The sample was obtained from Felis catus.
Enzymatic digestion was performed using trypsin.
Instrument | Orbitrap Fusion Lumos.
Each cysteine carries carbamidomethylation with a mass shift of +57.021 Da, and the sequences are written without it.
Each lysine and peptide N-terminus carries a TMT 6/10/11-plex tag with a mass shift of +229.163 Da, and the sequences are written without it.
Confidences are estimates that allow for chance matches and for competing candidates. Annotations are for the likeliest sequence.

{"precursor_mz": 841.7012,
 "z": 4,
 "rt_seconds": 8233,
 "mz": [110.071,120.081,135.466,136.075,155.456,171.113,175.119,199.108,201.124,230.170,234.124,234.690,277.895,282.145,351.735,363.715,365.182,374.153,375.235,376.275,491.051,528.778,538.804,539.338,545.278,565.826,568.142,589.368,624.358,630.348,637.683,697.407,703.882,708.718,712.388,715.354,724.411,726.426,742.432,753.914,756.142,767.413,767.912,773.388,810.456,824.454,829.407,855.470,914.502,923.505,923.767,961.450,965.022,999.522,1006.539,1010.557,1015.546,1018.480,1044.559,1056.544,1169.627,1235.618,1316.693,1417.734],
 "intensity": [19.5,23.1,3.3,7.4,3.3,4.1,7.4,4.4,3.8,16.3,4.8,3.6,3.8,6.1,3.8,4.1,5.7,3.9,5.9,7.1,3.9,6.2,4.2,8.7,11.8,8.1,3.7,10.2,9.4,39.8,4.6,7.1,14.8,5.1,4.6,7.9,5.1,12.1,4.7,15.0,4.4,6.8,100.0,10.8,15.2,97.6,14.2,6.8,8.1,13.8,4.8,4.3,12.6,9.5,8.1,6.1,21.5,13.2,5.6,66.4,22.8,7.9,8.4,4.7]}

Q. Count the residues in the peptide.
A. Number of residues: 26.

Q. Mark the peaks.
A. 175.12 [y1]; 375.24 [y3]; 589.37 [y5]; 726.43 [y6]; 363.72 [y6++]; 855.47 [y7]; 999.52 [y9]; 1056.54 [y10]; 528.78 [y10++]; 1169.63 [y11]; 1316.69 [y12]; 1417.73 [y13]; 545.28 [b3]; 773.39 [b5]; 565.83 [b6++]; 630.35 [b7++]; 703.88 [b8++]; 767.91 [b9++]; 824.45 [b10++]; 923.51 [b12++]; 914.50 [b12-H2O++]; 965.02 [b13-H2O++]; 1015.55 [b14-H2O++]; 171.11 [int IG]; 199.11 [int PT]; 201.12 [int LS]; 110.07 [imm(H)]; 120.08 [imm(F)]; 230.17 [whole tag]

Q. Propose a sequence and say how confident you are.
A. EADLDKEFQLPTTTFIGGSEHTLSLR - 0.99

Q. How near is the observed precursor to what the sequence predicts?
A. We calculate m/z 841.7014, so the error is -0.2 ppm.

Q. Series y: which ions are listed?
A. y1, y3, y5, y6, y7, y9, y10, y11, y12 and y13.